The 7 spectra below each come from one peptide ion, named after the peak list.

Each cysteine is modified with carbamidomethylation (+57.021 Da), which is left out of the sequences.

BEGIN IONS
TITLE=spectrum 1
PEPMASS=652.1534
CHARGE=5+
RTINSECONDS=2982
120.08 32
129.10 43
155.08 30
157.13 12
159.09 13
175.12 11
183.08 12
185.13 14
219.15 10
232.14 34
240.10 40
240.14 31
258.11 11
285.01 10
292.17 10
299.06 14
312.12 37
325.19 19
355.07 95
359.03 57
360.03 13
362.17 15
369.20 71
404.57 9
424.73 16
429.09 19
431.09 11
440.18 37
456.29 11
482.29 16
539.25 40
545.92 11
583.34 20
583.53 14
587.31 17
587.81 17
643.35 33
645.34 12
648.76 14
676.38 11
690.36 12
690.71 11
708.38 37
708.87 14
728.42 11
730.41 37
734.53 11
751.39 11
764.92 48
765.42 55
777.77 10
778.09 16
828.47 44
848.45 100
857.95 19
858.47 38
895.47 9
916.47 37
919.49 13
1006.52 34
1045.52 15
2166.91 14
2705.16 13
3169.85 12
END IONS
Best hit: EAEQVLQKFVQNKWLIEKEGEFTLHGR [90%]
Modifications: none | Formula: C148H230N40O43 | Order taken from the database: E1-K8, F9-K13, I16-E17, G20-E21
Peak identities:
- 120.08: imm F
- 159.09: imm W
- 175.12: y_1
- 183.08: b_2-H2O
- 232.14: y_2
- 292.17: y_5^2+
- 312.12: b_3-H2O
- 369.20: y_3
- 440.18: b_4-H2O
- 482.29: y_4
- 539.25: b_5-H2O
- 583.34: y_5
- 587.31: y_10^2+
- 587.81: y_10^2+ 13C
- 648.76: parent-NH3^5+
- 708.38: y_12^2+
- 730.41: y_6
- 764.92: y_13^2+
- 765.42: y_13^2+ 13C
- 777.77: y_19^3+
- 857.95: y_14^2+
- 916.47: y_8
- 1045.52: y_9

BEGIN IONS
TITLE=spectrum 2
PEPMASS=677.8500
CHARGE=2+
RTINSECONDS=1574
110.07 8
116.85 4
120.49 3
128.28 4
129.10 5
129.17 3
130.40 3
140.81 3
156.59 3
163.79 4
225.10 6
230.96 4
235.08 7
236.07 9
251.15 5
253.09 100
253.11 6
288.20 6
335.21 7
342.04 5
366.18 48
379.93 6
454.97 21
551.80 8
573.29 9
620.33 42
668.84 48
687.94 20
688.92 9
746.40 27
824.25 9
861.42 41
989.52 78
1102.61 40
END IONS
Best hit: DHIKDSFHSLR [99%]
Modifications: none | Formula: C59H91N19O18 | Order taken from the database: S6-S9, L10-R11
Peak identities:
- 110.07: imm H
- 225.10: a_2
- 235.08: b_2-H2O
- 251.15: internal HI
- 253.09: b_2
- 288.20: y_2
- 366.18: b_3
- 551.80: y_9^2+
- 620.33: y_10^2+
- 668.84: parent-H2O^2+
- 746.40: y_6
- 861.42: y_7
- 989.52: y_8
- 1102.61: y_9

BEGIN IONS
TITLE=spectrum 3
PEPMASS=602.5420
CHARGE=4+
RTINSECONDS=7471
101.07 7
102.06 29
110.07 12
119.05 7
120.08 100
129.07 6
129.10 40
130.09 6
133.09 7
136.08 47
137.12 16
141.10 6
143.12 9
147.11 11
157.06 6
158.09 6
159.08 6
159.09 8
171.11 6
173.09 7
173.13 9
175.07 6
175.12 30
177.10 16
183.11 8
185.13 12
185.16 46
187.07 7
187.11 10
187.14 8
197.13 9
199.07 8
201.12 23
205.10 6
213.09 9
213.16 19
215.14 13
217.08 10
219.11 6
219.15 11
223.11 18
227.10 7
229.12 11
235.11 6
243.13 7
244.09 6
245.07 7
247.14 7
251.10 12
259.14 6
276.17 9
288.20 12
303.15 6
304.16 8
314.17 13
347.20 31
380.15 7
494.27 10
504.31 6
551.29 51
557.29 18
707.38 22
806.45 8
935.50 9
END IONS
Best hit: (carb)-LVSSENFDDYMKEVGVGFATR [90%]
Modifications: carbamylation on the N-terminus | Formula: C105H159N27O36S | Order taken from the database: L1-K12, G15-V16
Peak identities:
- 102.06: imm E
- 120.08: imm F
- 129.10: a_1
- 136.08: imm Y
- 157.06: internal SS-H2O
- 158.09: y_1-NH3
- 173.09: internal AT
- 175.07: internal SS
- 175.12: y_1
- 177.10: internal GF-CO
- 187.11: internal VS
- 199.07: internal SE-H2O
- 201.12: internal EV-CO
- 205.10: internal GF
- 217.08: internal SE
- 219.11: internal FA
- 229.12: internal EV
- 244.09: internal EN
- 259.14: y_2-NH3
- 276.17: y_2
- 347.20: y_3
- 494.27: y_4
- 551.29: y_5
- 707.38: y_7
- 806.45: y_8
- 935.50: y_9

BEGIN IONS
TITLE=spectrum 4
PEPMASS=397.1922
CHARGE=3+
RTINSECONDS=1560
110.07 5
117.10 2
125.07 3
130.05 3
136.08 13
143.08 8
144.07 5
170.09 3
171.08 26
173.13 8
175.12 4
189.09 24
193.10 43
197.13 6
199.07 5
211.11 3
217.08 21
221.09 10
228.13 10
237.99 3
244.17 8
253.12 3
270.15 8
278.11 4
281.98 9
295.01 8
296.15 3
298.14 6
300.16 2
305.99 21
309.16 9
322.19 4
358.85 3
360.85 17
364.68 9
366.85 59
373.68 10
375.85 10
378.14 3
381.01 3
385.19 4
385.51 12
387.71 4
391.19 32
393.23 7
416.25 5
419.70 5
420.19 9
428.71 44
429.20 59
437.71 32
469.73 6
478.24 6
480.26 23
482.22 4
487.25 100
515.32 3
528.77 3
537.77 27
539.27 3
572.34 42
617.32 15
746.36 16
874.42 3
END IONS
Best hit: N(deam)TVQEHSAFR [99%]
Modifications: deamidation on N1 | Formula: C50H76N16O18 | Order taken from the database: none
Peak identities:
- 110.07: imm H
- 175.12: y_1
- 189.09: a_2
- 199.07: b_2-H2O
- 217.08: b_2
- 228.13: internal VQ
- 298.14: b_3-H2O
- 300.16: y_5-H2O^2+
- 309.16: y_5^2+
- 322.19: y_2
- 358.85: y_9^3+
- 364.68: y_6-H2O^2+
- 373.68: y_6^2+
- 391.19: parent-H2O^3+
- 393.23: y_3
- 428.71: y_7-H2O^2+
- 429.20: y_7-NH3^2+
- 437.71: y_7^2+
- 478.24: y_8-H2O^2+
- 480.26: y_4
- 487.25: y_8^2+
- 528.77: y_9-H2O^2+
- 537.77: y_9^2+
- 617.32: y_5
- 746.36: y_6
- 874.42: y_7
Probably mixed in: GYGVATPK, 2+, precursor 396.72. Ions: b_2 221.09, y_2 244.17, b_3 278.11, y_4 416.25, y_5 515.32, y_6 572.34

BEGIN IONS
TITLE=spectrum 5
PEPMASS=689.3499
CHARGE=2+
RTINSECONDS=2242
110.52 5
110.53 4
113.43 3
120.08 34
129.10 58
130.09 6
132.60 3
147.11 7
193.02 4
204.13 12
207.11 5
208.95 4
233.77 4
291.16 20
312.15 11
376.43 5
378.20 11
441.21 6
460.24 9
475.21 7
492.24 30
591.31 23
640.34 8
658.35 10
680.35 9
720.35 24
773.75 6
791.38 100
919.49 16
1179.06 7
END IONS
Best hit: (pyro)-QISFKAEVNSSGK [99%]
Modifications: cyclisation to pyroglutamate on the N-terminus | Formula: C60H96N16O21 | Order taken from the database: Q1-S3
Peak identities:
- 120.08: imm F
- 129.10: y_1-H2O
- 130.09: y_1-NH3
- 147.11: y_1
- 204.13: y_2
- 207.11: b_2-H2O
- 291.16: y_3
- 312.15: b_3
- 378.20: y_4
- 441.21: b_4-H2O
- 460.24: y_9^2+
- 475.21: y_5-NH3
- 492.24: y_5
- 591.31: y_6
- 640.34: b_6-H2O
- 658.35: b_6
- 680.35: parent-H2O^2+
- 720.35: y_7
- 791.38: y_8
- 919.49: y_9

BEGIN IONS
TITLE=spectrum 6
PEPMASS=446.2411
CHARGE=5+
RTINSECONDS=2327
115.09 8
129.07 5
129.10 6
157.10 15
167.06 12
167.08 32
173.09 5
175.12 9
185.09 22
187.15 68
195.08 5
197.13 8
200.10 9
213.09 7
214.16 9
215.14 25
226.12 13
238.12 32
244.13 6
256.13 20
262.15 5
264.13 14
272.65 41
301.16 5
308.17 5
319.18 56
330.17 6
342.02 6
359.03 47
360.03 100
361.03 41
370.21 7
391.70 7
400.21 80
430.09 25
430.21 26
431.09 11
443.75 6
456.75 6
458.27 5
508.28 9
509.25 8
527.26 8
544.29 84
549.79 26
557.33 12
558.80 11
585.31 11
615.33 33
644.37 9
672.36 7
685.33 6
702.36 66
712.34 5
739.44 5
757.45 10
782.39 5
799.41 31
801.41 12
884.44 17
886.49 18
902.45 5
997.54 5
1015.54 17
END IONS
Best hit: TLDKVSLEETAQLPSAPQGSR [99%]
Modifications: none | Formula: C94H159N27O35 | Order taken from the database: T1-L2, A11-Q12, P17-Q18
Peak identities:
- 157.10: internal PS-CO
- 167.08: internal PS-H2O
- 173.09: internal TA
- 175.12: y_1
- 185.09: internal PS
- 187.15: a_2
- 197.13: b_2-H2O
- 200.10: internal AQ
- 215.14: b_2
- 226.12: internal PQ
- 238.12: internal PSA-H2O
- 244.13: internal DK
- 256.13: internal PSA
- 262.15: y_2
- 264.13: y_5-NH3^2+
- 272.65: y_5^2+
- 301.16: internal TAQ
- 308.17: y_6^2+
- 319.18: y_3
- 330.17: b_3
- 391.70: y_8-NH3^2+
- 400.21: y_8^2+
- 430.21: y_4-NH3
- 443.75: b_8^2+
- 456.75: y_9^2+
- 458.27: b_4
- 508.28: b_9^2+
- 527.26: y_5-NH3
- 544.29: y_5
- 549.79: b_10-H2O^2+
- 557.33: b_5
- 558.80: b_10^2+
- 585.31: b_11-H2O^2+
- 615.33: y_6
- 644.37: b_6
- 685.33: y_7-NH3
- 702.36: y_7
- 739.44: b_7-H2O
- 757.45: b_7
- 782.39: y_8-NH3
- 799.41: y_8
- 886.49: b_8
- 1015.54: b_9

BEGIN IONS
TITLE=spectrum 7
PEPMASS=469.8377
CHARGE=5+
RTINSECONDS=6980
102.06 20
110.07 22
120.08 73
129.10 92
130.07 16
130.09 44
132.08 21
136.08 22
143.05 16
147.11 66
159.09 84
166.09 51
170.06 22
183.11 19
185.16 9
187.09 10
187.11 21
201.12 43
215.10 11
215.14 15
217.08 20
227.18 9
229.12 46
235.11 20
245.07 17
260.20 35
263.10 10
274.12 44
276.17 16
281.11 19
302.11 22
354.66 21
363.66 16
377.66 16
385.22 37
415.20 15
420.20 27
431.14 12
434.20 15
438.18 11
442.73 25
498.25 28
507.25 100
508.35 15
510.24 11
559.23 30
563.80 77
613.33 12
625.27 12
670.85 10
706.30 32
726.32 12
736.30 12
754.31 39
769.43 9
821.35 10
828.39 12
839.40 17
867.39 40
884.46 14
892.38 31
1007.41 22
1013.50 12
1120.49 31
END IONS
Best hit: (ac)-VSWFKDEADVLEDDRTHIK [99%]
Modifications: acetylation on the N-terminus | Formula: C104H157N27O35 | Order taken from the database: V1-S2, F4-K5, D6-A8, D14-H17
Peak identities:
- 102.06: imm E
- 110.07: imm H
- 120.08: imm F
- 129.10: y_1-H2O
- 130.09: y_1-NH3
- 147.11: y_1
- 159.09: imm W
- 187.11: internal DV-CO
- 201.12: a_2
- 215.10: internal DV
- 217.08: internal DE-CO
- 229.12: b_2
- 245.07: internal DE
- 260.20: y_2
- 274.12: internal SW
- 276.17: internal FK
- 385.22: y_6^2+
- 415.20: b_3
- 431.14: internal DEAD
- 442.73: y_7^2+
- 498.25: y_8-H2O^2+
- 507.25: y_8^2+
- 510.24: internal DRTH
- 563.80: y_9^2+
- 613.33: y_10^2+
- 670.85: y_11^2+
- 769.43: y_6
- 828.39: y_14^2+
- 884.46: y_7
- 1013.50: y_8
- 1120.49: b_9

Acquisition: Source organism: Homo sapiens. The protease used was trypsin. Fragment ions were generated by HCD.